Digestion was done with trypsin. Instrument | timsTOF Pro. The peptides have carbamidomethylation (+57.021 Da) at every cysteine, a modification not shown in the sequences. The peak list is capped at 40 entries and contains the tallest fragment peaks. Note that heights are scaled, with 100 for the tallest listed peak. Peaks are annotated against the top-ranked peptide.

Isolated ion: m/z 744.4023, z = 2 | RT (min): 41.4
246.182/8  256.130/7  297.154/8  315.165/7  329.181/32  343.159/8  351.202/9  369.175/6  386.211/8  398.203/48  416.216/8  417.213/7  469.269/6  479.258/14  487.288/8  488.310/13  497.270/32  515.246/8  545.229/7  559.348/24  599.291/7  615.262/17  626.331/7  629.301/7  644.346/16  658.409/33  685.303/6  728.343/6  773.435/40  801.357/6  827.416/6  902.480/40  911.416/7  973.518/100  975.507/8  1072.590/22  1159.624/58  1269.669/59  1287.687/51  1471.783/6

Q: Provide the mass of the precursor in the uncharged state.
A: It is 1486.790 Da, since (m/z − 1.00728) × 2 gives that value.

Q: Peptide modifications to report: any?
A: Modifications to report: none.

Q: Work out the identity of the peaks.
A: 973.52 y9, 1269.67 y12-H2O, 1159.62 y11, 1287.69 y12, 398.20 b4-H2O, 773.44 y7, 902.48 y8, 658.41 y6, 329.18 b3, 497.27 b5-H2O, 559.35 y5, 1072.59 y10, 644.35 y12++, 488.31 y4, 297.15 int. VQS-H2O, 416.22 b4, 246.18 y2, 315.17 int. VQS

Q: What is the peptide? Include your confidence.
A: TVQSVAEDVAEIVK, 99%

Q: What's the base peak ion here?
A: It is y9 at m/z 973.518: the last 9 residues (AEDVAEIVK), charge 1+.